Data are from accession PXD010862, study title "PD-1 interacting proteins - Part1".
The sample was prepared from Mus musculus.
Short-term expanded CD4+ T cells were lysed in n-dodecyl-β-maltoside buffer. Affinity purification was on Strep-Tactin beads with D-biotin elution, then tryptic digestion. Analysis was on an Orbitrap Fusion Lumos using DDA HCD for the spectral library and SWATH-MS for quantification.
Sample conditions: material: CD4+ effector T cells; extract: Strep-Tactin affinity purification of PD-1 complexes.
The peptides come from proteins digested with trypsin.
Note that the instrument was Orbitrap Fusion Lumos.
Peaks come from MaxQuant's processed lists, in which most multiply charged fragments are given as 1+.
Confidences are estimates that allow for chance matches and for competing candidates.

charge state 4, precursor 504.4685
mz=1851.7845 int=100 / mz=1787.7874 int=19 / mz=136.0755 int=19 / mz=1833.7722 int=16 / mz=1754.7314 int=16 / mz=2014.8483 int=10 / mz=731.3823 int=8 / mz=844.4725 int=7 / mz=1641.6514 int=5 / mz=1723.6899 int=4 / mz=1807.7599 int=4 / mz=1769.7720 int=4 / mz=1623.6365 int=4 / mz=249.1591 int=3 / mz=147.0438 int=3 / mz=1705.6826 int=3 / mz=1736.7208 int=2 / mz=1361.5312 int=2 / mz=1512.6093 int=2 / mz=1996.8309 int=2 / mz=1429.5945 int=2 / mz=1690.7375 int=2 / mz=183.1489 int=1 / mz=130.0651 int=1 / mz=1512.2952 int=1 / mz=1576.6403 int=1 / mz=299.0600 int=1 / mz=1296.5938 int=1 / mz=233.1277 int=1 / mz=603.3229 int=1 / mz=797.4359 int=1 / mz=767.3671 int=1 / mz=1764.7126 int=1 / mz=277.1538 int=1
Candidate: unidentified